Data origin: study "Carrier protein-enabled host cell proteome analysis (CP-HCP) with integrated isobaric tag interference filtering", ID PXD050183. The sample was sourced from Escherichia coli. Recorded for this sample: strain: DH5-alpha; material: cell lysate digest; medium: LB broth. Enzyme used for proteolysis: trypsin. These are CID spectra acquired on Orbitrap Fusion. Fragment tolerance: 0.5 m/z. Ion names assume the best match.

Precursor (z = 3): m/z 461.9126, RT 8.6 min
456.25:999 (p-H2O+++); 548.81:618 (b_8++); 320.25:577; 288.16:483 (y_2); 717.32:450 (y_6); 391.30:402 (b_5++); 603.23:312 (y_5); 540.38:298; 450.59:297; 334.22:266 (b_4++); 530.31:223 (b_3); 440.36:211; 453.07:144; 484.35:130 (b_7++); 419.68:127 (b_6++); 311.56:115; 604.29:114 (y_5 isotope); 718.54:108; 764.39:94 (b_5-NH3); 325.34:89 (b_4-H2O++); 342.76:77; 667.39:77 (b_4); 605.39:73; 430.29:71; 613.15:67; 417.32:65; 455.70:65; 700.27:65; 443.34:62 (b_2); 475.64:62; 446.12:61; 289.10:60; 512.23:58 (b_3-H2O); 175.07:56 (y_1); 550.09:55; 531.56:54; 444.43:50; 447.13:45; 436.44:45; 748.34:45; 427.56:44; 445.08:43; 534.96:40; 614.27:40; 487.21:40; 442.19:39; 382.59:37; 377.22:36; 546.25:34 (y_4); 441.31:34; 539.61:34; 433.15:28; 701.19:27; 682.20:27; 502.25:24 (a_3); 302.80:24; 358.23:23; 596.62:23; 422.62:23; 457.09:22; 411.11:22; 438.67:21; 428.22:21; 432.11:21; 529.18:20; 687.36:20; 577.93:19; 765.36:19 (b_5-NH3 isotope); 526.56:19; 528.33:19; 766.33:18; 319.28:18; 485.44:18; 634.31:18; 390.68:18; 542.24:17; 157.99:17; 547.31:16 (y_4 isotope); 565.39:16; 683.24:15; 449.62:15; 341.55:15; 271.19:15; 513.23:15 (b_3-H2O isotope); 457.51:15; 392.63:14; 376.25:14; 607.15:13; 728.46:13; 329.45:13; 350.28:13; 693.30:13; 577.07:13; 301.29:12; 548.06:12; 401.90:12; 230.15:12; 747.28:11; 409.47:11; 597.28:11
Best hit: (tmt)-VNSHNGEELR
Match probability: 0.99
Other possibilities: nothing close
Molecular formula: C54[13C]4H95N18[15N]O20
Calculated mass: 1382.7105 Da
Share of listed intensity explained: 55%
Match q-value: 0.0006
Source protein: Phosphoribosylformylglycinamidine synthase (purL, Q8XA46)
Position in protein: 396-405
Order not fixed by the main ion series: V1-N2